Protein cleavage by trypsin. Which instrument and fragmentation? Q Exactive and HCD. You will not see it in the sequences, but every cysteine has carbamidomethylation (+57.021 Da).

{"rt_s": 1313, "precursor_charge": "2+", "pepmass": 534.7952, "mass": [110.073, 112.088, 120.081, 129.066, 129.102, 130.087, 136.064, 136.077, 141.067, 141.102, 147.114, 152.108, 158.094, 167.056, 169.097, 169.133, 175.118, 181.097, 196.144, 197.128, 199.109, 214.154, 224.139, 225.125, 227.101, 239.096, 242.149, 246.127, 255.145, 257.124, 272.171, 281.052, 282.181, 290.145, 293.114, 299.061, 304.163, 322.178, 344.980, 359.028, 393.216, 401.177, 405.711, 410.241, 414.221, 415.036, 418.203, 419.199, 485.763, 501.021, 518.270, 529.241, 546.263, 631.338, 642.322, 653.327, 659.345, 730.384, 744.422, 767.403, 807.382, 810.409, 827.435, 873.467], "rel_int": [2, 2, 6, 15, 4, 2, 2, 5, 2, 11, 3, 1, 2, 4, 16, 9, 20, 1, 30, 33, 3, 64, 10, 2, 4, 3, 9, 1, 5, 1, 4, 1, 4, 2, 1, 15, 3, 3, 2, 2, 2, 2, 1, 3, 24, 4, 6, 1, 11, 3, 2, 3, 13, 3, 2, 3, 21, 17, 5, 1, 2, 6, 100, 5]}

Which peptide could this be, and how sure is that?
QIPALQQDR
Certainty: very high, 99%

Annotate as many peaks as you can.
112.088 = R-NH3 immonium | 141.102 = int. PA-CO | 158.094 = y1-NH3 | 169.097 = int. PA | 175.118 = y1 | 214.154 = a2 | 224.139 = b2-H2O | 225.125 = b2-NH3 | 242.149 = b2 | 257.124 = int. QQ | 282.181 = int. IPA | 290.145 = y2 | 322.178 = b3-NH3 | 393.216 = b4-NH3 | 401.177 = y3-NH3 | 405.711 = y7-NH3^2 | 410.241 = b4 | 414.221 = y7^2 | 418.203 = y3 | 529.241 = y4-NH3 | 546.263 = y4 | 642.322 = y5-NH3 | 653.327 = int. PALQQD | 659.345 = y5 | 730.384 = y6 | 810.409 = y7-NH3 | 827.435 = y7